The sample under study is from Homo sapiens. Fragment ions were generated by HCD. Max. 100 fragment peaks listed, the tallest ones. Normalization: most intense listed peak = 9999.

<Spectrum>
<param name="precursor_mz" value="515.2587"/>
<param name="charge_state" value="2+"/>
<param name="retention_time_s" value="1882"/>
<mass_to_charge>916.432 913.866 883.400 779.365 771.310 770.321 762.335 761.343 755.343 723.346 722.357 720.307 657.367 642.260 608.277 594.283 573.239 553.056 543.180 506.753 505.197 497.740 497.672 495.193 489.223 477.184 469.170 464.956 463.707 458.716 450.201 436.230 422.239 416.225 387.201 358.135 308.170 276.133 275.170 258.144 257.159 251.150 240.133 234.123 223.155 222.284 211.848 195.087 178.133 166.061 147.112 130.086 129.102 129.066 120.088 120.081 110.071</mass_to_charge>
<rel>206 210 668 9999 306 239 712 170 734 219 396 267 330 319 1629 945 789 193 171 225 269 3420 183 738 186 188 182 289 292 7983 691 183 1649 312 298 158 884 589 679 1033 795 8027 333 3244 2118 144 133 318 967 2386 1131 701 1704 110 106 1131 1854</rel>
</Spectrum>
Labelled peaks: y(1) at 147.11; y(2) at 275.17; y(3) at 422.24; y(5) at 594.28; y(7) at 779.37; y(8) at 916.43; y(8)²⁺ at 458.72; b(2) at 251.15; b(3) at 308.17; b(4) at 436.23; b(6) at 608.28; b(7) at 755.34; b(8) at 883.40; y(1)-H2O at 129.10; y(1)-NH3 at 130.09; y(2)-H2O at 257.16; y(2)-NH3 at 258.14; y(7)-NH3 at 762.34; y(8)-NH3²⁺ at 450.20; a(2) at 223.16; HG internal at 195.09; FQ internal at 276.13; GQGD internal at 358.14; imm. H at 110.07; imm. F at 120.08
Candidates, best first: {"LHGQGDFQK": 0.99}
Precursor error: -1.1 ppm | Protein match: Alpha-protein kinase 1 (ALPK1, Q96QP1) | Measured neutral mass: 1028.503 Da | Order taken from the database: G5-D6